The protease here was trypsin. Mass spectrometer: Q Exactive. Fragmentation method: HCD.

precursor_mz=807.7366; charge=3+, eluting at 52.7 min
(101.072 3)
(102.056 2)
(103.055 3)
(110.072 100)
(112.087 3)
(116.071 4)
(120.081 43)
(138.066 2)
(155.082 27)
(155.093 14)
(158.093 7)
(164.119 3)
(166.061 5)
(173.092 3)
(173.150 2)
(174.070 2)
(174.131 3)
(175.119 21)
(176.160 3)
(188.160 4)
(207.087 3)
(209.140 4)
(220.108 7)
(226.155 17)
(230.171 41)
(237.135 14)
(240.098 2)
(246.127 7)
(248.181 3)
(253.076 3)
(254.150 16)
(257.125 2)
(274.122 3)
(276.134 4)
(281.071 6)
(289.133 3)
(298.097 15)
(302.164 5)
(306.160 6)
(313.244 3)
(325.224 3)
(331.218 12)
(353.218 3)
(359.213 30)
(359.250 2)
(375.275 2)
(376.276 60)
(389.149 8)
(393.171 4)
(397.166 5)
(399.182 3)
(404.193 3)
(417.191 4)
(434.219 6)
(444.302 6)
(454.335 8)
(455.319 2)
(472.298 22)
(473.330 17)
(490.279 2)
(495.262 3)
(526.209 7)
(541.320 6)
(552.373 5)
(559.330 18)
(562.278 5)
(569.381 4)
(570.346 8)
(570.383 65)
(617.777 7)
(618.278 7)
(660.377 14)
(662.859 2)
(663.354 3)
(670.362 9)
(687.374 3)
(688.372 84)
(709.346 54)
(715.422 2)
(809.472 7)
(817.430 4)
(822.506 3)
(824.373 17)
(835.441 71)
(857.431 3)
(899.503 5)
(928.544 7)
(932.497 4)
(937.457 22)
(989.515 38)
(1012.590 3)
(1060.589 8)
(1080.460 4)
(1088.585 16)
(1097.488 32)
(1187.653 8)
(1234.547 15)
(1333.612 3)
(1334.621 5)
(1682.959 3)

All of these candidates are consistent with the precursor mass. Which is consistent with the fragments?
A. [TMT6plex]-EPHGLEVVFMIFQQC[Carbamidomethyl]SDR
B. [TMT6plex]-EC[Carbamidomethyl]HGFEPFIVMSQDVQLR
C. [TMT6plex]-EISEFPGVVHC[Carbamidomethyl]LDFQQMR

C: [TMT6plex]-EISEFPGVVHC[Carbamidomethyl]LDFQQMR. The counts of b and y ions that match are 3 for A, 2 for B and 21 for C.

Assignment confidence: firm
Explained peaks: 175.119 is y1 +R; 306.160 is y2 +M; 434.219 is y3 +Q; 562.278 is y4 +Q; 709.346 is y5 +F; 824.373 is y6 +D; 937.457 is y7 +L; 1097.488 is y8 +C[Carbamidomethyl]; 1234.547 is y9 +H; 617.777 is y9 2+; 1333.612 is y10 +V; 359.213 is b1 +[TMT6plex]-E; 472.298 is b2 +I; 559.330 is b3 +S; 688.372 is b4 +E; 835.441 is b5 +F; 932.497 is b6 +P; 989.515 is b7 +G; 1088.585 is b8 +V; 1187.653 is b9 +V; 662.859 is b10 2+ +H; 158.093 is y1-NH3; 289.133 is y2-NH3; 417.191 is y3-NH3; 1080.460 is y8-NH3; 541.320 is b3-H2O; 670.362 is b4-H2O; 817.430 is b5-H2O; 331.218 is a1; 444.302 is a2; 660.377 is a4; 1060.589 is a8; 155.082 is PG internal; 209.140 is VH-CO internal; 237.135 is VH internal; 246.127 is C[Carbamidomethyl]L-CO internal; 254.150 is PGV internal; 257.125 is QQ internal; 274.122 is C[Carbamidomethyl]L internal; 276.134 is FQ internal; 298.097 is HC[Carbamidomethyl] internal; 353.218 is PGVV internal; 389.149 is C[Carbamidomethyl]LD internal; 397.166 is VHC[Carbamidomethyl] internal; 404.193 is FQQ internal; 490.279 is PGVVH internal; 526.209 is HC[Carbamidomethyl]LD internal; 101.072 is immonium Q; 102.056 is immonium E; 110.072 is immonium H; 112.087 is immonium R-NH3; 120.081 is immonium F; 230.171 is whole tag; 618.278 is y9 2+ iso1; 1334.621 is y10 iso1